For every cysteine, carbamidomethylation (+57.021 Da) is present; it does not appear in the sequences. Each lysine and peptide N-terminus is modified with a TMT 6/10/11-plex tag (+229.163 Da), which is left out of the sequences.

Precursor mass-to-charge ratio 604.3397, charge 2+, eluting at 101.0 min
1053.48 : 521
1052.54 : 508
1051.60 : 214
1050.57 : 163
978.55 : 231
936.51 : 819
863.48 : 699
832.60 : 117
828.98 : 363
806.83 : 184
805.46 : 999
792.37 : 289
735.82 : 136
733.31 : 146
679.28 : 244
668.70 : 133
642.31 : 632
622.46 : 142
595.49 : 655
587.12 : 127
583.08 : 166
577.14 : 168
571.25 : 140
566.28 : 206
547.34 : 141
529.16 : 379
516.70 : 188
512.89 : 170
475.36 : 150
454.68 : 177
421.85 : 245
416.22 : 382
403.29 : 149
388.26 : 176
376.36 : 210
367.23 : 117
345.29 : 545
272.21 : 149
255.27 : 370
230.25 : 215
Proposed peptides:
1. DALLYMPR, probability 0.99
PTMs: only the fixed ones; Molecular formula: C52[13C]4H91N12[15N]O14S; Calculated monoisotopic mass: 1206.6634 Da; Matched intensity: 54%; Protein's organism: Paratrimastix pyriformis
Labelled peaks:
mz,ion
272.21,y2
345.29,b1
388.26,a2
403.29,y3
416.22,b2
529.16,b3
566.28,y4
595.49,p-H2O 2+
642.31,b4
679.28,y5
792.37,y6
805.46,b5
863.48,y7
936.51,b6

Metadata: The sample originates from Paratrimastix pyriformis. Sample details: material: cells; tmt channels: differential centrifugation subcellular fractions (LOPIT). The proteins had been digested by trypsin. Precursors were fragmented using CID; instrument: Orbitrap Fusion. MS2 resolution: low (0.5 m/z tolerance).